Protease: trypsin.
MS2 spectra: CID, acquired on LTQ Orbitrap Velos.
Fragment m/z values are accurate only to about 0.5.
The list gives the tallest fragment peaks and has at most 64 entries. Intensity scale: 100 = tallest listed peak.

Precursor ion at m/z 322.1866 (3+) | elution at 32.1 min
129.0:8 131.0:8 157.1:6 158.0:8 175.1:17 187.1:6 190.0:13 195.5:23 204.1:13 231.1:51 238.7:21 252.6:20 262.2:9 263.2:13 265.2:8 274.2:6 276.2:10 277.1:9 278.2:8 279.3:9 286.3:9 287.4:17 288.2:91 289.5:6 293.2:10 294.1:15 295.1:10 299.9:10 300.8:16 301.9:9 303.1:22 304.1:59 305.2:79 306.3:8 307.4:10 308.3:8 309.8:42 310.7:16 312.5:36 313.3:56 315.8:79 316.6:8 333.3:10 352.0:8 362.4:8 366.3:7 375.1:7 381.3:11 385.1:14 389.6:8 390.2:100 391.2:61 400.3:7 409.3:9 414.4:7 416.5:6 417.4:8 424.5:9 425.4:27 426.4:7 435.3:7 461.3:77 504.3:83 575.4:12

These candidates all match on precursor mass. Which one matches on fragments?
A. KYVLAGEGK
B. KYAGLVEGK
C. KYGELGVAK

A fits best. b and y ions matched to peaks: 15 for A, 6 for B and 3 for C.

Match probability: 99%
Annotated peaks:
y4	390.2
b4	504.3
y5	461.3
y5++	231.1
y4++	195.5
b4++	252.6
y2	204.1
b5	575.4
b7++	381.3
y3	333.3
b2-H2O	274.2